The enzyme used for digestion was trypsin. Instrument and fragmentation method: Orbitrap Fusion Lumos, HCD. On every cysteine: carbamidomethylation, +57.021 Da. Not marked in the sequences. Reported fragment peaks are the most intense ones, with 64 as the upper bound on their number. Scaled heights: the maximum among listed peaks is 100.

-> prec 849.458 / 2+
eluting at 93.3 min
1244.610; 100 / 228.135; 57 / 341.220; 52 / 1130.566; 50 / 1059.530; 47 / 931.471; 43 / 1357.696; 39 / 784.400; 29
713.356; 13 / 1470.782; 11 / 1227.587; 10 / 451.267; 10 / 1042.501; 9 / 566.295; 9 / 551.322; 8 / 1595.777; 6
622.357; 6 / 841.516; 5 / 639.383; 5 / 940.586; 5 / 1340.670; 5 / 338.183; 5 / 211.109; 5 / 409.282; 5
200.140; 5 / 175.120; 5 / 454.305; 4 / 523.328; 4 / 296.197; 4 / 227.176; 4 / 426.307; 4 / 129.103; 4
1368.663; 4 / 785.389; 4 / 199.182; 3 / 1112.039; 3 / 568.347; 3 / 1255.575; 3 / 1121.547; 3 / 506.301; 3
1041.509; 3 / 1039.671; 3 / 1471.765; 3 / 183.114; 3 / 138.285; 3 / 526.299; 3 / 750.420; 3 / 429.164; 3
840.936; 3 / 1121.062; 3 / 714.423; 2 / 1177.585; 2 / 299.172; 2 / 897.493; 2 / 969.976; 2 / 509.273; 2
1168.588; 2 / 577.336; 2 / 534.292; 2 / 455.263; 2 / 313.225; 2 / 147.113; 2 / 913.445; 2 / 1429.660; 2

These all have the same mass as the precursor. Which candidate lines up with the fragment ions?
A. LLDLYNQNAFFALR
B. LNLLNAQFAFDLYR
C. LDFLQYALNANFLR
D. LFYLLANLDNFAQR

Answer: B (LNLLNAQFAFDLYR). Number of matched b and y ions: 3 for A, 16 for B, 1 for C and 1 for D.

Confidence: 0.99
Fragment matches:
175.120	y1
338.183	y2
451.267	y3
566.295	y4
784.400	y6
931.471	y7
1059.530	y8
1130.566	y9
1244.610	y10
1357.696	y11
1470.782	y12
228.135	b2
341.220	b3
454.305	b4
568.347	b5
639.383	b6
1042.501	y8-NH3
1227.587	y10-NH3
1340.670	y11-NH3
211.109	b2-NH3
551.322	b5-NH3
622.357	b6-NH3
750.420	b7-NH3
897.493	b8-NH3
200.140	a2
313.225	a3
426.307	a4
840.936	precursor-NH3²⁺
199.182	internal LL-CO
227.176	internal LL
299.172	internal LNA
455.263	internal NLLN